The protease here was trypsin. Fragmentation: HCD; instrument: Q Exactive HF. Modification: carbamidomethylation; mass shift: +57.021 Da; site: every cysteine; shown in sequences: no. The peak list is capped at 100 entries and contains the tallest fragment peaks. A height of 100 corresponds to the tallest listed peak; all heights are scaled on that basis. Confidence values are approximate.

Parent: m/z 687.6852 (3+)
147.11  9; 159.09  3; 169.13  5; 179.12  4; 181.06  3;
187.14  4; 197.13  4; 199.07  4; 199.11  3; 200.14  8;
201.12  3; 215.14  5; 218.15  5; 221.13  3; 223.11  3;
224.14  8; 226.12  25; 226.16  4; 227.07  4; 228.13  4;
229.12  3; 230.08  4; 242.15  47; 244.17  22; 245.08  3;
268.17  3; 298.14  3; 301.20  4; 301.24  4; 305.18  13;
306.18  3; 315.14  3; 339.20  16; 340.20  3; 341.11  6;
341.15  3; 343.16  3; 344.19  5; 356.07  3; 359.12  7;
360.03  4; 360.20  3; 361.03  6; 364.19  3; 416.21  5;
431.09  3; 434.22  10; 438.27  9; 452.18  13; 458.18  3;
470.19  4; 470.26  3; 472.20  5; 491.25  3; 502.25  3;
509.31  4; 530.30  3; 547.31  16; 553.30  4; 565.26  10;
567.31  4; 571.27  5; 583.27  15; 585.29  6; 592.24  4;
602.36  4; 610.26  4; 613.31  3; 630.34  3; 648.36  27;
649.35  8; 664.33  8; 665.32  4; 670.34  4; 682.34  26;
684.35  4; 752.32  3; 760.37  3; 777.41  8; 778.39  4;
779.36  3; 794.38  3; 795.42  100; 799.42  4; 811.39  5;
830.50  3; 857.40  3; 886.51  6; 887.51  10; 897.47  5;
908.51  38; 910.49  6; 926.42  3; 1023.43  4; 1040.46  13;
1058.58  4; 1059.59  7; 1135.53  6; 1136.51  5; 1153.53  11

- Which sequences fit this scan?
  EDPQLVEDNLIFTLESAK (0.99)

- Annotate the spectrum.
  y1: 147.11
y2: 218.15
y3: 305.18
y4: 434.22
y5: 547.31
y6: 648.36
y7: 795.42
y8: 908.51
b2: 245.08
b4: 470.19
b5: 583.27
b6: 682.34
b7: 811.39
b8: 926.42
b9: 1040.46
b10: 1153.53
y2-H2O: 200.14
y2-NH3: 201.12
y4-H2O: 416.21
y6-H2O: 630.34
y7-H2O: 777.41
y7-NH3: 778.39
b2-H2O: 227.07
b4-H2O: 452.18
b5-H2O: 565.26
b6-H2O: 664.33
b6-NH3: 665.32
b9-NH3: 1023.43
b10-H2O: 1135.53
b10-NH3: 1136.51
internal TL-CO: 187.14
internal TL-H2O: 197.13
internal TL: 215.14
internal PQ: 226.12
internal NL: 228.13
internal VE: 229.12
internal DN: 230.08
internal QL: 242.15
internal PQL: 339.20
internal EDN-H2O: 341.11
internal DPQ: 341.15
internal DNL: 343.16
internal EDN: 359.12
internal PQLV: 438.27
internal QLVE: 470.26
internal EDNL: 472.20

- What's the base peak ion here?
  That's y7 at m/z 795.42, in other words the last 7 residues (FTLESAK), charge 1+.

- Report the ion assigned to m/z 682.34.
  The peak at m/z 682.34 belongs to b6, i.e. the first 6 residues (EDPQLV), charge 1+.

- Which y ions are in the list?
  y1, y2, y3, y4, y5, y6, y7 and y8.

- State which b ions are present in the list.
  b2, b4, b5, b6, b7, b8, b9 and b10.